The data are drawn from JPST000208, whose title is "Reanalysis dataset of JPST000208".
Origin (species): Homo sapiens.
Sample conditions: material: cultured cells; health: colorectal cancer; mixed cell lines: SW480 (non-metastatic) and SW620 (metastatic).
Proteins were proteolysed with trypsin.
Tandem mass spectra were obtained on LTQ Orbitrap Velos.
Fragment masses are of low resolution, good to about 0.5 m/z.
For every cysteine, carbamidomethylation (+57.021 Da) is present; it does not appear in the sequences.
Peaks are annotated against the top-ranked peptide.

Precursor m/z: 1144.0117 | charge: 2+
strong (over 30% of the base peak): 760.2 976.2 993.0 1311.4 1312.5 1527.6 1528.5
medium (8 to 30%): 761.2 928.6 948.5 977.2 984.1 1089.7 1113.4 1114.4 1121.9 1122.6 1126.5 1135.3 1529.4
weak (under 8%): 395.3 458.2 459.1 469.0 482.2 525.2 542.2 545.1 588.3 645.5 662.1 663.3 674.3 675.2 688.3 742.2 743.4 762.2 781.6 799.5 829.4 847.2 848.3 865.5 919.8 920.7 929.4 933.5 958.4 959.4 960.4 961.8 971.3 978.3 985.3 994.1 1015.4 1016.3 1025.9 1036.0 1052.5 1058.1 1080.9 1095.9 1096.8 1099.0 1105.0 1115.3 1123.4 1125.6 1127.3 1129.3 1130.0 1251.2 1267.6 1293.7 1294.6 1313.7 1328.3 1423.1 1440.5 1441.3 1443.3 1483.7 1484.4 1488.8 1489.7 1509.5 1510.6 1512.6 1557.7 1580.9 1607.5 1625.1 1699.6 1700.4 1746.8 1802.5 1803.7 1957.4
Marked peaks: {"542.2": "y(6)+", "799.5": "y(9)+", "959.4": "y(10)+", "1113.4": "y(12)+", "1311.4": "y(14)+", "1440.5": "y(15)+", "1527.6": "y(16)+", "1699.6": "y(18)+", "928.6": "y(19)++", "993.0": "y(20)++", "588.3": "b(4)+", "760.2": "b(6)+", "847.2": "b(7)+", "976.2": "b(8)+", "1328.3": "b(12)+", "1802.5": "b(17)+", "525.2": "y(6)-NH3+", "1294.6": "y(14)-NH3+", "984.1": "y(20)-H2O++", "742.2": "b(6)-H2O+", "948.5": "a(8)+", "761.2": "b(6)+ isotope", "848.3": "b(7)+ isotope", "960.4": "y(10)+ isotope", "977.2": "b(8)+ isotope", "1114.4": "y(12)+ isotope", "1312.5": "y(14)+ isotope", "1528.5": "y(16)+ isotope", "1803.7": "b(17)+ isotope"}
Interpretation: [+42.0106]-MEERGDSEPTPGCSGLGPGGVR - 0.99
Mods: acetylation on the N-terminus | Chemical formula: C91H147N29O36S2 | Precursor error: +3.7 ppm | Backbone bonds with an ion: 11 of 21 | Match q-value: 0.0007 | From protein: tRNA-splicing endonuclease subunit Sen15 (TSEN15, Q8WW01) | Residues: 1-22 | Order not fixed by the main ion series: M1-E2, G5-D6, P9-T10, P11-G12, S14-L16, P18-R22